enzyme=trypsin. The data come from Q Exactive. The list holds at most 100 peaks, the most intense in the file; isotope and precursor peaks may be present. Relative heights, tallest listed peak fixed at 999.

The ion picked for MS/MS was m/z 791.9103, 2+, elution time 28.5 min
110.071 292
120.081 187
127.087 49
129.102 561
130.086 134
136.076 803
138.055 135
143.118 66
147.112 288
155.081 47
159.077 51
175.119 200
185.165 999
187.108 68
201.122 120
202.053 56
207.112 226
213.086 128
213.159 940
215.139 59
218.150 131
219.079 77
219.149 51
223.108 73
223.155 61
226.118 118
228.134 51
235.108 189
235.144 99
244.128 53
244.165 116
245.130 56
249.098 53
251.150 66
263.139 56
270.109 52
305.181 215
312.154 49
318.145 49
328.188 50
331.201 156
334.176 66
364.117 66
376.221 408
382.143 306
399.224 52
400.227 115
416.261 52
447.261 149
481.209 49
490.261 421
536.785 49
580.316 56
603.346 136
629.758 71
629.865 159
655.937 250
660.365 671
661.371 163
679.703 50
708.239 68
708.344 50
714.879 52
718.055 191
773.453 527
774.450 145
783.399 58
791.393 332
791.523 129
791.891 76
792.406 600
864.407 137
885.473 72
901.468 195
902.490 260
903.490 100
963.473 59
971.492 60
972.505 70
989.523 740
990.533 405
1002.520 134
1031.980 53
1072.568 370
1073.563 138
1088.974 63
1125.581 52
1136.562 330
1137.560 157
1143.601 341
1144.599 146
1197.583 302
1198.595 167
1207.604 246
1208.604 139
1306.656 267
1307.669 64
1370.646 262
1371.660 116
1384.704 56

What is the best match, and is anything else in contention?
IVYAM[Oxidation]SELGLNASAK
ID confidence: 0.99

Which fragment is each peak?
129.10 is y_1-H2O, 130.09 is y_1-NH3, 136.08 is immonium Y, 147.11 is y_1, 159.08 is AS internal, 185.17 is a_2, 201.12 is y_2-NH3, 207.11 is YA-CO internal, 213.16 is b_2, 218.15 is y_2, 219.08 is AM[Oxidation] internal, 228.13 is LN internal, 235.11 is YA internal, 235.14 is VY-CO internal, 263.14 is VY internal, 305.18 is y_3, 334.18 is VYA internal, 364.12 is M[Oxidation]SE internal, 376.22 is b_3, 382.14 is YAM[Oxidation] internal, 447.26 is b_4, 481.21 is VYAM[Oxidation] internal, 490.26 is y_5, 603.35 is y_6, 660.37 is y_7, 661.37 is y_7 isotope, 773.45 is y_8, 774.45 is y_8 isotope, 783.40 is precursor-NH3++, 885.47 is y_9-NH3, 902.49 is y_9, 903.49 is y_9 isotope, 972.51 is y_10-NH3, 989.52 is y_10, 990.53 is y_10 isotope, 1072.57 is y_11-CH4SO, 1073.56 is y_11-CH4SO isotope, 1136.56 is y_11, 1137.56 is y_11 isotope, 1143.60 is y_12-CH4SO, 1144.60 is y_12-CH4SO isotope, 1207.60 is b_11, 1208.60 is b_11 isotope, 1306.66 is y_13-CH4SO, 1307.67 is y_13-CH4SO isotope, 1370.65 is y_13, 1371.66 is y_13 isotope

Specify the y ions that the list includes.
y1, y2, y3, y5, y6, y7, y8, y9, y10, y11 and y13.